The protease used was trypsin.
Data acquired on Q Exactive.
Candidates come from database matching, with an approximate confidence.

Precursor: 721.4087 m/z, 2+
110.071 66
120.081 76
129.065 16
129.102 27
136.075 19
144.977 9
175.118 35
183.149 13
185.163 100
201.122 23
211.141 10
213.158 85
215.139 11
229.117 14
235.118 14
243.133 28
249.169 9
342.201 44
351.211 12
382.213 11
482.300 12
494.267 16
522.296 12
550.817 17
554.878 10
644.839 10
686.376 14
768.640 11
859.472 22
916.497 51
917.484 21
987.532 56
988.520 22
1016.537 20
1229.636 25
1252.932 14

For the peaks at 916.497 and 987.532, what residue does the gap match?
The match is alanine (A): gap 71.035, residue mass 71.037.

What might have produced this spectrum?
VLELAGHSLLFSR
Estimated confidence: 99%

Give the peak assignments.
185.16 = a2, 213.16 = b2, 120.08 = imm. F, 110.07 = imm. H, 987.53 = y9, 916.50 = y8, 342.20 = b3, 175.12 = y1, 243.13 = internal LE, 201.12 = internal SL, 859.47 = y7, 550.82 = y10++, 129.07 = internal AG, 494.27 = y9++, 522.30 = y4, 215.14 = internal LE-CO

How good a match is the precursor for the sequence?
The calculated value is m/z 721.4117, and the resulting error is -4.2 ppm.

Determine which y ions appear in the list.
y1, y4, y7, y8, y9 and y10.

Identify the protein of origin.
Rieske domain-containing protein (NITMOv2_1647, A0A088N9K0), residues 211 to 223.

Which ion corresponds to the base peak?
Ion: a2. m/z: 185.163. Corresponds to the first 2 residues (VL), charge 1+, minus CO.